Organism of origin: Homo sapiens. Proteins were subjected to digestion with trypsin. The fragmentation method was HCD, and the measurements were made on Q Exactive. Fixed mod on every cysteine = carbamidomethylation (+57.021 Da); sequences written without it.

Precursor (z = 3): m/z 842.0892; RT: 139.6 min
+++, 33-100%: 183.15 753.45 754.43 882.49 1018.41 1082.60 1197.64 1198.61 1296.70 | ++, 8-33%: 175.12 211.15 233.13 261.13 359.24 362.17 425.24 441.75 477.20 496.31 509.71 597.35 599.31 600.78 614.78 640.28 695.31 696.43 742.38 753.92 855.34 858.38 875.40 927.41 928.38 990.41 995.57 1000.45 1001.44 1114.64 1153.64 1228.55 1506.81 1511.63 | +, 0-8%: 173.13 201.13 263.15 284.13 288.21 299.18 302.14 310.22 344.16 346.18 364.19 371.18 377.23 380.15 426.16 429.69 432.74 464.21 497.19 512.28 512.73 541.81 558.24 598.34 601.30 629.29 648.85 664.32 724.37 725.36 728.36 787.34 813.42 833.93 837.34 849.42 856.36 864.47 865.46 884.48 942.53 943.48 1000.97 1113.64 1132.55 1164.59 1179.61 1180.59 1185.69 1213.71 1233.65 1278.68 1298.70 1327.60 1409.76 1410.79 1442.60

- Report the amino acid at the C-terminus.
  Arginine [R].

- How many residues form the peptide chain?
  22 residues in total.

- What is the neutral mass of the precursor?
  Mass (neutral) 2523.246 Da, computed as (m/z − 1.00728) × 3.

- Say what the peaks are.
  175.12 is y1, 288.21 is y2, 359.24 is y3, 496.31 is y4, 597.35 is y5, 299.18 is y5^2, 696.43 is y6, 753.45 is y7, 377.23 is y7^2, 882.49 is y8, 441.75 is y8^2, 995.57 is y9, 1082.60 is y10, 541.81 is y10^2, 1197.64 is y11, 599.31 is y11^2, 1296.70 is y12, 648.85 is y12^2, 1409.76 is y13, 1506.81 is y14, 753.92 is y14^2, 833.93 is y15^2, 1132.55 is y20^2, 261.13 is b2, 362.17 is b3, 640.28 is b5, 787.34 is b6, 858.38 is b7, 1018.41 is b8, 1228.55 is b10, 1327.60 is b11, 1442.60 is b12, 864.47 is y8-H2O, 865.46 is y8-NH3, 432.74 is y8-H2O^2, 1179.61 is y11-H2O, 1180.59 is y11-NH3, 1278.68 is y12-H2O, 344.16 is b3-H2O, 1511.63 is b13-H2O, 233.13 is a2, 990.41 is a8, 173.13 is internal SI-CO, 183.15 is internal PI-CO, 201.13 is internal SI, 211.15 is internal PI, 371.18 is internal CPI, 425.24 is internal PIVD, 477.20 is internal PTYD, 512.28 is internal PIVDS, 695.31 is internal PTYDFA

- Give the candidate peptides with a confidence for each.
  1. YPTYDFACPIVDSIEGVTHALR: 98%